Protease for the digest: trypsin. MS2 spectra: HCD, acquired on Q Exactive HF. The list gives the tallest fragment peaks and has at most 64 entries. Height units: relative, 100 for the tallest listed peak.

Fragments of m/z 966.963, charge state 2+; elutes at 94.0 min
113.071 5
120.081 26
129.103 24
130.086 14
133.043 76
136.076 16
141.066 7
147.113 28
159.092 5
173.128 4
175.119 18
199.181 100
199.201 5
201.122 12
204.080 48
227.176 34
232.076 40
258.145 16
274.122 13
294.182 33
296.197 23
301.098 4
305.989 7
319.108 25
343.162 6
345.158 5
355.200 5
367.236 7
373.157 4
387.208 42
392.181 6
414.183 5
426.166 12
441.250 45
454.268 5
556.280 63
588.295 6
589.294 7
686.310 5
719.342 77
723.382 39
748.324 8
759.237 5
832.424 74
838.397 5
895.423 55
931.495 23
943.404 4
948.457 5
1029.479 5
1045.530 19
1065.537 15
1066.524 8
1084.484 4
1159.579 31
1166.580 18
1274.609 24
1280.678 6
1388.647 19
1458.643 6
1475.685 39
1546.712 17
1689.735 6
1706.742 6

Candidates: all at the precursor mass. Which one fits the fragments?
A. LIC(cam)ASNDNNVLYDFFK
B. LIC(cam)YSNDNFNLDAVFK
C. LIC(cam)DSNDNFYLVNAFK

A, i.e. LIC(cam)ASNDNNVLYDFFK. Matches (b and y ions) = 16 for A, 6 for B and 6 for C.

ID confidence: almost certain, 99%
Annotated peaks:
* 120.081 = F immonium
* 129.103 = y1-18
* 130.086 = y1-17
* 133.043 = C(cam) immonium
* 136.076 = Y immonium
* 147.113 = y1
* 199.181 = a2
* 204.080 = int C(cam)A-28
* 227.176 = b2
* 232.076 = int C(cam)A
* 274.122 = int IC(cam)
* 294.182 = y2
* 301.098 = int C(cam)AS-18
* 319.108 = int C(cam)AS
* 345.158 = int IC(cam)A
* 387.208 = b3
* 392.181 = int LYD
* 426.166 = int YDF
* 441.250 = y3
* 556.280 = y4
* 686.310 = y11-17^2+
* 719.342 = y5
* 832.424 = y6
* 931.495 = y7
* 1045.530 = y8
* 1084.484 = b10-17
* 1159.579 = y9
* 1274.609 = y10
* 1388.647 = y11
* 1458.643 = y12-17
* 1475.685 = y12
* 1546.712 = y13
* 1689.735 = y14-17
* 1706.742 = y14